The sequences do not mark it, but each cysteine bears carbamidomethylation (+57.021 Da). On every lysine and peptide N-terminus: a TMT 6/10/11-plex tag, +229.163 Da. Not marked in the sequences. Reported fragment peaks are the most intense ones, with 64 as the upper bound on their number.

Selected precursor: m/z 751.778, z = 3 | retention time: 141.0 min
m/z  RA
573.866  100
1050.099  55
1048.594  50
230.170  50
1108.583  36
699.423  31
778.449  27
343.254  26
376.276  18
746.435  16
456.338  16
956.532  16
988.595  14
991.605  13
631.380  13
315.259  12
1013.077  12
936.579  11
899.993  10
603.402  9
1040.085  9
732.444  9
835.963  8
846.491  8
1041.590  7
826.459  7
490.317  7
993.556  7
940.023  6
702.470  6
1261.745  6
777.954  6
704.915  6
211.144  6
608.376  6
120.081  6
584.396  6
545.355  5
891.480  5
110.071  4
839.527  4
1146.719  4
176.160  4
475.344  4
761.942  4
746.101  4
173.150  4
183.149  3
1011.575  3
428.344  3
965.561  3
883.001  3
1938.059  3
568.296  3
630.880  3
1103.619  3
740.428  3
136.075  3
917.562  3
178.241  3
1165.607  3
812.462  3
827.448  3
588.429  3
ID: LLQDFFNGKELNK (99%)
Modifications: only the fixed ones
Formula: C96[13C]12H172N21[15N]3O27
Calculated monoisotopic mass: 2252.3137 Da
Matched intensity: 46%
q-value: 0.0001
Order not shown by the fragments: none
Peak annotations: immonium F 120.081, cleaved tag 230.170, a1+ 315.259, b1+ 343.254, y1+ 376.276, a2+ 428.344, b2+ 456.338, y2+ 490.317, y5++ 545.355, y6++ 573.866, b3+ 584.396, y3+ 603.402, y7++ 630.880, b4+ 699.423, y4+ 732.444, p-NH3+++ 746.101, y9++ 777.954, y10-H2O++ 826.459, b5+ 846.491, a6+ 965.561, b6+ 993.556, y6+ 1146.719

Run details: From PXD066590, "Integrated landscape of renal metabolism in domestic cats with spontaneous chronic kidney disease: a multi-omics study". Sample origin: Felis catus. Experimental condition: material: kidney medulla. Proteolysis: trypsin. Measurements were performed with Orbitrap Fusion Lumos as the instrument.